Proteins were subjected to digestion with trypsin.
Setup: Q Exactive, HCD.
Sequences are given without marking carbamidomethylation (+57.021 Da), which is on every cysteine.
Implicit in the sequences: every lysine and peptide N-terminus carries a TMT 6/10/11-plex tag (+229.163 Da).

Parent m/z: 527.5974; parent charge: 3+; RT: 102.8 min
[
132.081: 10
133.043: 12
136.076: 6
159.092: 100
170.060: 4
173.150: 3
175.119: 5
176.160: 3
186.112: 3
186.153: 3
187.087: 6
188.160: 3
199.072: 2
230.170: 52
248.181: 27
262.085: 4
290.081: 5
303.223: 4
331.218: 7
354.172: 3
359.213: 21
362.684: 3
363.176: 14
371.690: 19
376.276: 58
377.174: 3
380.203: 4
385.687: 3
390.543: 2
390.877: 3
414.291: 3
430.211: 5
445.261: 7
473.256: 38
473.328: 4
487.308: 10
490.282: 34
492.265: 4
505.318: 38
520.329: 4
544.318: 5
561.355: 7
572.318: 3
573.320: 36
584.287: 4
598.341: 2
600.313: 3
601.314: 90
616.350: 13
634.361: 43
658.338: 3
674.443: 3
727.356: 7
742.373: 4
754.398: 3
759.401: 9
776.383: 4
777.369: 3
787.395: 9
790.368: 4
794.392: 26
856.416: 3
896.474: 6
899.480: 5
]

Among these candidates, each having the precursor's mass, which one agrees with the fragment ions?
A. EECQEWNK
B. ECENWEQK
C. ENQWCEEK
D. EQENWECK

C: ENQWCEEK.

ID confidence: confident
Peak annotations:
| m/z | ion |
|---|---|
| 159.092 | Imm-W |
| 601.314 | b3 |
| 376.276 | y1 |
| 230.170 | cleaved tag |
| 634.361 | y3 |
| 505.318 | y2 |
| 473.256 | b2 |
| 573.320 | a3 |
| 794.392 | y4 |
| 359.213 | b1 |
| 616.350 | y3-H2O |
| 133.043 | Imm-C(cam) |
| 487.308 | y2-H2O |
| 787.395 | b4 |
| 759.401 | a4 |
| 331.218 | a1 |
| 445.261 | a2 |
| 290.081 | int. CE |
| 262.085 | int. CE-CO |
| 776.383 | y4-H2O |
| 584.287 | b3-NH3 |
| 777.369 | y4-NH3 |